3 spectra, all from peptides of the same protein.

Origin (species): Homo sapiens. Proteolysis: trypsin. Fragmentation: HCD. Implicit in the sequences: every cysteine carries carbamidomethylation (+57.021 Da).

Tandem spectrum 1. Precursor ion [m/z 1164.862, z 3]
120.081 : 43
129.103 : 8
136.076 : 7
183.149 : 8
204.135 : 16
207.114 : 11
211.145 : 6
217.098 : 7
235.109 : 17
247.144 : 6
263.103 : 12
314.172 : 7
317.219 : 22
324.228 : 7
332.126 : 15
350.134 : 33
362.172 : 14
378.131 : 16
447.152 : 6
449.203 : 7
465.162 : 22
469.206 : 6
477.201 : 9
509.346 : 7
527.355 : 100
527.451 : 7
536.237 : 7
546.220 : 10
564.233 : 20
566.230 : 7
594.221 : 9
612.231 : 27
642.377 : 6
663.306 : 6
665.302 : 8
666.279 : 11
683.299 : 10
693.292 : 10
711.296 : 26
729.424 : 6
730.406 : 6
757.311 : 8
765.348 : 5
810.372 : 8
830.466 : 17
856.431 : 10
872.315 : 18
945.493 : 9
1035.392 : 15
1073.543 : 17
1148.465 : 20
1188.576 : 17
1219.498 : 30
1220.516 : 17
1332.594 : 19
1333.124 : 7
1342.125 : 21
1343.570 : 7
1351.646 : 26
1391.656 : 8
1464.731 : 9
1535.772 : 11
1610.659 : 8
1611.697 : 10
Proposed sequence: FSDFDVVPSTSCSHDYLAIYDGAN[+0.9840]TSDPLLGK, probability 98%
Matched peaks:
- 527.355: y5
- 120.081: Imm-F
- 350.134: b3
- 612.231: b5
- 1351.646: y13
- 711.296: b6
- 465.162: int(SDFD)
- 317.219: y3
- 1342.125: y25++
- 1073.543: y11
- 235.109: b2
- 830.466: y8
- 1188.576: y12
- 204.135: y2
- 378.131: int(DFD)
- 332.126: b3-H2O
- 362.172: int(FDV)
- 263.103: int(DF)
- 1535.772: y15
- 207.114: a2
- 693.292: b6-H2O
- 594.221: b5-H2O
- 1464.731: y14
- 477.201: int(DFDV)
- 945.493: y9
- 129.103: y1-H2O
- 810.372: b7
- 183.149: int(PL-CO)
- 1391.656: y26++
- 1333.124: y25-H2O++
- 449.203: int(IYDG)
- 136.076: Imm-Y
- 314.172: int(DVV)
- 217.098: b2-H2O
- 324.228: int(PLL)
- 642.377: y6
- 211.145: int(PL)
- 729.424: y7

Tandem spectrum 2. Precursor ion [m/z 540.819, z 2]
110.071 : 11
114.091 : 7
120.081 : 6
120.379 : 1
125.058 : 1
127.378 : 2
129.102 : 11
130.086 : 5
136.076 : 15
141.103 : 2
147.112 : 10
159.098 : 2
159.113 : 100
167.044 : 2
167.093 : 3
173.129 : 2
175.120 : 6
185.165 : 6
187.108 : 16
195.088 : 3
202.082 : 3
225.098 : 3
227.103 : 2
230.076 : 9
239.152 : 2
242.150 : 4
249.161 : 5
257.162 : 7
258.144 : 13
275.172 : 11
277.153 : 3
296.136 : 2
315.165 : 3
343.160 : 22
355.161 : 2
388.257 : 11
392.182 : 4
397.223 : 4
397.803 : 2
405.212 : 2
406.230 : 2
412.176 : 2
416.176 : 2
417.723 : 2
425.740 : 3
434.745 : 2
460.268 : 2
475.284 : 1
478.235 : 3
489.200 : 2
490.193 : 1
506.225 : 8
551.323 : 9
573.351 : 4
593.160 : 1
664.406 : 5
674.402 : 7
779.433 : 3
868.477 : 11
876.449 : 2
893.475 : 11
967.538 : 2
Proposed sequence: IVGHTLWVR, probability 99%
Matched peaks:
- 868.477: y7
- 110.071: Imm-H
- 257.162: y2-NH3
- 674.402: y5
- 185.165: a2
- 175.120: y1
- 573.351: y4
- 397.223: y6-H2O++
- 425.740: y7-H2O++
- 460.268: y3
- 434.745: y7++
- 406.230: y6++
- 967.538: y8

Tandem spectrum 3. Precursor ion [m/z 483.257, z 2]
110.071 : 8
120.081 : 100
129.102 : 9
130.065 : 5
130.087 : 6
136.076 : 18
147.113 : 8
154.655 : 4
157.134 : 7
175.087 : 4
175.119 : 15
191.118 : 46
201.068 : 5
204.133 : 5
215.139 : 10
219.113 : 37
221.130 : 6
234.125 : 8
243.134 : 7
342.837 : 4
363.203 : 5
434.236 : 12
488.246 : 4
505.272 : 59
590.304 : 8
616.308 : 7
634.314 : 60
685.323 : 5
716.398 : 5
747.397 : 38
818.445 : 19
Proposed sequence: FALEAASTR, probability 99%
Matched peaks:
- 120.081: Imm-F
- 634.314: y6
- 505.272: y5
- 191.118: a2
- 747.397: y7
- 219.113: b2
- 818.445: y8
- 175.119: y1
- 434.236: y4
- 215.139: int(LE-CO)
- 616.308: y6-H2O
- 243.134: int(LE)
- 363.203: y3
- 488.246: y5-NH3

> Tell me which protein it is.
Cubilin (CUBN, O60494).